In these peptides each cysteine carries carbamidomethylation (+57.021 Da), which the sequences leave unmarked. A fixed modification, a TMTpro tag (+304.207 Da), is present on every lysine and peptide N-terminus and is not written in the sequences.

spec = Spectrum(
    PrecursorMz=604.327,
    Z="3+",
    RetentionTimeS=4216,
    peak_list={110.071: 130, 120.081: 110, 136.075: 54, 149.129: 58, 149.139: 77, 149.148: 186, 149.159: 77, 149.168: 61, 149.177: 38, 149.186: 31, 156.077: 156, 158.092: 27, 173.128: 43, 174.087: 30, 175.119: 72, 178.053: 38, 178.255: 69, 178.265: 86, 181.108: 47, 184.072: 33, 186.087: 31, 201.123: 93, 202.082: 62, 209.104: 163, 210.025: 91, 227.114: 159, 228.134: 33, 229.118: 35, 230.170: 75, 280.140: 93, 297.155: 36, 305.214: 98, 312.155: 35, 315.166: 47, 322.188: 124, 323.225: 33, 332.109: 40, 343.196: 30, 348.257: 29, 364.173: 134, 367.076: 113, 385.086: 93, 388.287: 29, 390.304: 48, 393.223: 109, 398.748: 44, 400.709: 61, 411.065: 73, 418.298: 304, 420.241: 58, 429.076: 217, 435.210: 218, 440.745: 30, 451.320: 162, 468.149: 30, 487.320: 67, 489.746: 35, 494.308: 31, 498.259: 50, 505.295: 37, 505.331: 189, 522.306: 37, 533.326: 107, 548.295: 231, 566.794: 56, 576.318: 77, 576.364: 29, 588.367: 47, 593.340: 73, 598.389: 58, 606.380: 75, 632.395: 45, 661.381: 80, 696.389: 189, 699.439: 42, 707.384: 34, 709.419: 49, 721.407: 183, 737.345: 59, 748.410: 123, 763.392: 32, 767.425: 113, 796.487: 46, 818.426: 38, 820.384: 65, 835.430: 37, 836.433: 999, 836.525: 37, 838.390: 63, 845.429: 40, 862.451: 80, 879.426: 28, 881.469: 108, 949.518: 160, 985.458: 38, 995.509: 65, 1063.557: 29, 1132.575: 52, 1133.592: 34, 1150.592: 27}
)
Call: LSTDDLNSLIAHAH
Certainty: near certain, 99%
Modifications: only the fixed ones
Formula: C72[13C]7H128N20[15N]2O26
Species: Mus musculus
Observed mass: 1809.959 Da
Order not fixed by the main ion series: none
Peaks accounted for: immonium H at 110.071, y1 at 156.077, internal-SL-CO at 173.128, internal-NS-CO at 174.087, internal-NS-H2O at 184.072, internal-SL at 201.123, internal-NS at 202.082, y2-H2O at 209.104, y2 at 227.114, internal-LN at 228.134, internal-DL at 229.118, internal-AHA at 280.140, internal-LNS-H2O at 297.155, cleaved tag at 305.214, internal-LNS at 315.166, internal-IAH at 322.188, internal-TDD at 332.109, y3 at 364.173, a1 at 390.304, internal-IAHA at 393.223, b1 at 418.298, y4 at 435.210, b2-H2O at 487.320, b2 at 505.331, y5 at 548.295, b3-H2O at 588.367, b3 at 606.380, y6 at 661.381, b4 at 721.407, y7 at 748.410, b5-H2O at 818.426, b5 at 836.433, y8-NH3 at 845.429, y8 at 862.451, b6 at 949.518, b7 at 1063.557, b8-H2O at 1132.575, b8 at 1150.592

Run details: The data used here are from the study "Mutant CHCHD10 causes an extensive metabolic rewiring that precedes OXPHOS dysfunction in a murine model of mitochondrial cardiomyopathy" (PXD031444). Sample organism: Mus musculus. The proteins were cleaved with trypsin. Fragment spectra were generated by HCD and measured on Orbitrap Fusion Lumos.